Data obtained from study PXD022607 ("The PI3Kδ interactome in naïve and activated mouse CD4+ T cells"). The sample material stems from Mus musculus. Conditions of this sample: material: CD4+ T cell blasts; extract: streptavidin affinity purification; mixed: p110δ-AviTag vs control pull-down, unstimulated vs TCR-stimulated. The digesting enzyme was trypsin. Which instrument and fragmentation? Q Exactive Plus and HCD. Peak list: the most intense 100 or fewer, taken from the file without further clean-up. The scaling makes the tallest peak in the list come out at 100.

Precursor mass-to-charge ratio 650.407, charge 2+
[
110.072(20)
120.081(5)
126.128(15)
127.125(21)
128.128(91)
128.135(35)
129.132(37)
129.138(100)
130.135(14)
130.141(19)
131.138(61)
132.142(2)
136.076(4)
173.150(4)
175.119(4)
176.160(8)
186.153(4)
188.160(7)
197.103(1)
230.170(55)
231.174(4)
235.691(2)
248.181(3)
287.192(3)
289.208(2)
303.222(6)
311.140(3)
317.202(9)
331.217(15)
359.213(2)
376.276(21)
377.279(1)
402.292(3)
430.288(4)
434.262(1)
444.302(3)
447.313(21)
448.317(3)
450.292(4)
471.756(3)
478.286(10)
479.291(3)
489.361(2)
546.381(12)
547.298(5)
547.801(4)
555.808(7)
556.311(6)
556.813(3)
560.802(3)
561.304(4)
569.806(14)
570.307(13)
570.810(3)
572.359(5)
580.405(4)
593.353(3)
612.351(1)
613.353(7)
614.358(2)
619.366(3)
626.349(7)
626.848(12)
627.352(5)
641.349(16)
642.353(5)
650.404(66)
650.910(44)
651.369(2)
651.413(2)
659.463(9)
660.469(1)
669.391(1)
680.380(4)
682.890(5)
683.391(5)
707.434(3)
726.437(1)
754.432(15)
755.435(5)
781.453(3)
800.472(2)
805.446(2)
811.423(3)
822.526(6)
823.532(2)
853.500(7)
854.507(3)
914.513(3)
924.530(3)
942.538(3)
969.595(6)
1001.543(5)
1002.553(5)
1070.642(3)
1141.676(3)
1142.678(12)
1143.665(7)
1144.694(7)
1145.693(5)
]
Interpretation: [+229.1629]-TFYLVAK[+229.1629] (99%)
Calculated mass: 1298.8004 Da
Cleavages seen: 6 of 6
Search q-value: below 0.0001
Protein match: GRB2-associated-binding protein 3 (Gab3, Q8BSM5)
Measured neutral mass: 1298.799 Da
Order not shown by the fragments: none
Labelled peaks: 120.081: imm F, 126.128: tag reporter, 127.125: tag reporter, 128.128: tag reporter, 128.135: tag reporter, 129.132: tag reporter, 129.138: tag reporter, 130.135: tag reporter, 130.141: tag reporter, 131.138: tag reporter, 132.142: tag reporter 13C, 136.076: imm Y, 230.170: tag ion, 231.174: tag ion 13C, 303.222: a1, 331.217: b1, 376.276: y1, 377.279: y1 13C, 430.288: y2-NH3, 447.313: y2, 448.317: y2 13C, 450.292: a2, 478.286: b2, 479.291: b2 13C, 546.381: y3, 613.353: a3, 614.358: a3 13C, 641.349: b3, 642.353: b3 13C, 650.404: precursor++, 650.910: precursor++ 13C, 651.413: precursor++ 13C2, 659.463: y4, 660.469: y4 13C, 726.437: a4, 754.432: b4, 755.435: b4 13C, 822.526: y5, 823.532: y5 13C, 853.500: b5, 854.507: b5 13C, 924.530: b6, 969.595: y6